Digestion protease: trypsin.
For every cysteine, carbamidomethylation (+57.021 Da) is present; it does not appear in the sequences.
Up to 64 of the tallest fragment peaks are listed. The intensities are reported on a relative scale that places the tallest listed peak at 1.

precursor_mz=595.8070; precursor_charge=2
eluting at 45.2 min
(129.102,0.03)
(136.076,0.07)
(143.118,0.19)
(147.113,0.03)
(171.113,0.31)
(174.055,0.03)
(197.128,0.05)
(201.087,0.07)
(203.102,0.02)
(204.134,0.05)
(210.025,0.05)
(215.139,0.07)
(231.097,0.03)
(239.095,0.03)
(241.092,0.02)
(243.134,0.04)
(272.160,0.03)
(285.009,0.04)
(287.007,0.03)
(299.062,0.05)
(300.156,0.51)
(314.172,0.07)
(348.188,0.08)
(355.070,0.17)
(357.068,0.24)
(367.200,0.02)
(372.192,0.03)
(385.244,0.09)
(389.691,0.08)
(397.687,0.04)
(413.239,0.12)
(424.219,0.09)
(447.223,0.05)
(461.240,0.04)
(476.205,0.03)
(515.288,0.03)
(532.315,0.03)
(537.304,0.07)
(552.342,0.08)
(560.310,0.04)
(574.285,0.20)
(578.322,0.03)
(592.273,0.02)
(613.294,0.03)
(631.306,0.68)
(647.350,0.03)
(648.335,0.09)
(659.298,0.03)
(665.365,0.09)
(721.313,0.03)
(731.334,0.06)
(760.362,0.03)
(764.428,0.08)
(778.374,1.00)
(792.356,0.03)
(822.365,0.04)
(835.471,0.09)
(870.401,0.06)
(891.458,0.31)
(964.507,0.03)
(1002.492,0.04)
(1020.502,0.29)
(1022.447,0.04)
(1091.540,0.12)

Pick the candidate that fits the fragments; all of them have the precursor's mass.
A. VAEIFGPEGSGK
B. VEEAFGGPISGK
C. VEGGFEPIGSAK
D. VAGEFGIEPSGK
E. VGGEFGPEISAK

VAEIFGPEGSGK, candidate A.

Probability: 99%
Annotated peaks:
mz,ion
129.102,y(1)-H2O+
143.118,a(2)+
147.113,y(1)+
171.113,b(2)+
201.087,internal AE
204.134,y(2)+
215.139,internal EI-CO
243.134,internal EI
272.160,a(3)+
300.156,b(3)+
314.172,internal AEI
348.188,y(4)+
385.244,a(4)+
389.691,y(8)++
413.239,b(4)+
447.223,internal EIFG
461.240,internal AEIF
532.315,a(5)+
560.310,b(5)+
574.285,y(6)+
613.294,y(7)-H2O+
631.306,y(7)+
760.362,y(8)-H2O+
778.374,y(8)+
891.458,y(9)+
1002.492,y(10)-H2O+
1020.502,y(10)+
1091.540,y(11)+